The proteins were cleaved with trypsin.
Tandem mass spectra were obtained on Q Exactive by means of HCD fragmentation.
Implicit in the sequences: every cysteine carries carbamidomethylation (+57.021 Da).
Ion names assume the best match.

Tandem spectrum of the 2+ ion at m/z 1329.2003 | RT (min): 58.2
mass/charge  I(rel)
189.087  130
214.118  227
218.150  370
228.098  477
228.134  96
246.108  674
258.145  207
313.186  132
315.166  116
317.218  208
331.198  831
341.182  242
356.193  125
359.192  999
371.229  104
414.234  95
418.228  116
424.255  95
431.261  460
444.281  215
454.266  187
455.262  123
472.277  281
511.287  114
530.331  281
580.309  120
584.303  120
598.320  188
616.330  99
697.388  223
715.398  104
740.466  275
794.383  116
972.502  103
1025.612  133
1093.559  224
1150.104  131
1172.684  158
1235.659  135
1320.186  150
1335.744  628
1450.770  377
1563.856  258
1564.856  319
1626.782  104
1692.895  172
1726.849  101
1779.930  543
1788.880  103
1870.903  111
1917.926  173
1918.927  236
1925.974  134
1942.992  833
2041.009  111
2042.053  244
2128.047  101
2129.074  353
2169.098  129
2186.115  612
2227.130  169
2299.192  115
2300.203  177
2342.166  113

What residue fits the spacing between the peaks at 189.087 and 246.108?
The interval measures 57.021 and matches glycine (G), residue mass 57.021.

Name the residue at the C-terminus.
K (lysine).

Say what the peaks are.
y2 +AK 218.150, y3 +V 317.218, y4 +N 431.261, y5 +V 530.331, y7 +PI 740.466, y9 +RE 1025.612, y10 +F 1172.684, y11 +Y 1335.744, y12 +D 1450.770, y13 +I 1563.856, y14 +E 1692.895, y15 +S 1779.930, y16 +Y 1942.992, y17 +V 2042.053, y18 +S 2129.074, y19 +G 2186.115, y19++ 1093.559, y20 +I 2299.192, y20++ 1150.104, b2 +TS 189.087, b3 +G 246.108, b4 +L 359.192, b5 +I 472.277, b7 +GS 616.330, b8 +V 715.398, b16 1788.880, b17 +E 1917.926, b19 +PI 2128.047, b20 +V 2227.130, y4-NH3 414.234, y16-NH3 1925.974, y19-NH3 2169.098, b3-H2O 228.098, b4-H2O 341.182, b5-H2O 454.266, b6-H2O 511.287, b7-H2O 598.320, b8-H2O 697.388, a4 331.198, a5 444.281, p-H2O++ 1320.186, internal-VN 214.118, internal-SGL 258.145, internal-VNV 313.186, internal-SGLI 371.229, internal-PIVN 424.255, y13 13C 1564.856, b17 13C 1918.927, y20 13C 2300.203

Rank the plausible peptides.
TSGLIGSVYSEIDYFREPIVNVAK
Estimated confidence: secure

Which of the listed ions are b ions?
b2, b3, b4, b5, b7, b8, b16, b17, b19 and b20.

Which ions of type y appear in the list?
y2, y3, y4, y5, y7, y9, y10, y11, y12, y13, y14, y15, y16, y17, y18, y19 and y20.

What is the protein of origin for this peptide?
Methyl-coenzyme M reductase II subunit beta (mrtB, P21111, Methanothermobacter thermautotrophicus), residues 411 to 434.